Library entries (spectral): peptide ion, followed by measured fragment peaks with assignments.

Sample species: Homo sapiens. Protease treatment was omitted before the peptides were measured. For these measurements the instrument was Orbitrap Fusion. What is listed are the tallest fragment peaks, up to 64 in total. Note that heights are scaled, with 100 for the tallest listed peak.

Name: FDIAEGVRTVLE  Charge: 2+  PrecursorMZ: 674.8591
(973.53, 100%) [y9]  (902.49, 77%) [y8]  (773.45, 62%) [y7]  (263.10, 31%) [b2]
(173.47, 23%)  (173.48, 19%)  (120.08, 17%) [F immonium]  (1202.65, 16%)
(826.47, 16%)  (376.19, 16%) [b3]  (1089.57, 15%)  (1088.58, 15%) [b10]
(1086.61, 11%) [y10]  (1060.57, 10%) [a10]  (148.06, 9%) [y1]  (235.11, 8%) [a2]
(617.36, 8%) [y5]  (884.49, 7%) [y8-H2O]  (261.14, 6%) [y2]  (247.14, 5%)
(807.27, 4%)  (448.23, 4%)  (841.35, 4%)  (570.29, 4%)
(755.44, 4%) [y7-H2O]  (217.10, 4%)  (485.32, 3%)  (531.30, 3%)
(515.79, 3%)  (429.80, 3%)  (298.58, 3%)  (503.75, 3%)
(363.38, 3%)  (402.23, 3%)  (350.99, 3%)  (164.70, 3%)
(242.03, 2%)  (253.27, 2%)  (184.40, 2%)  (155.26, 2%)
(160.40, 2%)  (106.04, 2%)  (134.88, 2%)  (110.29, 1%)
(106.90, 1%)  (113.33, 1%)  (107.40, 1%)
How sure: very high, 99%

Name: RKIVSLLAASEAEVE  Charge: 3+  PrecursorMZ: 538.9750
(173.47, 100%)  (148.06, 97%) [y1]  (1239.74, 77%) [b12]  (1150.70, 77%) [b11-H2O]
(952.64, 55%) [b9]  (1021.65, 42%) [b10-H2O]  (102.05, 39%) [E immonium]  (881.59, 35%) [b8]
(584.86, 30%) [b11++]  (247.13, 30%) [y2]  (684.89, 27%) [b13++]  (599.12, 27%)
(130.05, 26%) [y1-H2O]  (120.08, 24%)  (299.06, 22%)  (697.47, 21%) [b6]
(1090.84, 20%)  (301.06, 18%)  (832.43, 17%)  (604.07, 17%)
(330.05, 15%)  (520.84, 15%)  (522.87, 14%)  (386.55, 14%)
(235.50, 12%)  (305.73, 12%)  (247.41, 12%)  (232.02, 12%)
(235.35, 11%)  (219.13, 11%)  (213.50, 11%)  (193.61, 11%)
(129.10, 10%)  (127.39, 9%)  (132.87, 9%)  (620.88, 9%)
(111.34, 9%)  (131.48, 8%)  (144.25, 8%)  (109.08, 7%)
(121.79, 7%)  (101.07, 6%)  (109.27, 6%)  (511.83, 6%)
How sure: very high, 99%

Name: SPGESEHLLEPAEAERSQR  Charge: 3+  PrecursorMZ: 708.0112
(2122.01, 100%) [precursor]  (1937.93, 48%) [y17]  (2034.98, 33%) [y18]  (1751.87, 27%) [y15]
(1535.79, 24%) [y13]  (2042.92, 20%)  (1398.73, 18%) [y12]  (1285.65, 17%) [y11]
(2104.00, 15%)  (1043.52, 13%) [y9]  (1880.90, 8%) [y16]  (1664.83, 7%) [y14]
(1686.67, 6%)  (1799.75, 5%)  (1172.56, 4%) [y10]  (1771.76, 3%)
(226.16, 3%)  (681.64, 3%)  (1919.91, 2%) [y17-H2O]  (173.47, 2%)
(244.16, 2%)  (157.10, 2%) [a2]  (1781.80, 2%)  (673.33, 2%)
(837.37, 2%) [b8]  (373.70, 2%) [y6++]  (129.10, 2%)  (242.11, 1%) [b3]
(116.07, 1%)  (371.15, 1%) [b4]  (724.29, 1%) [b7]  (224.10, 1%) [b3-H2O]
(284.12, 1%) [int(PGE)]  (858.41, 1%) [y7-NH3]
How sure: very high, 99%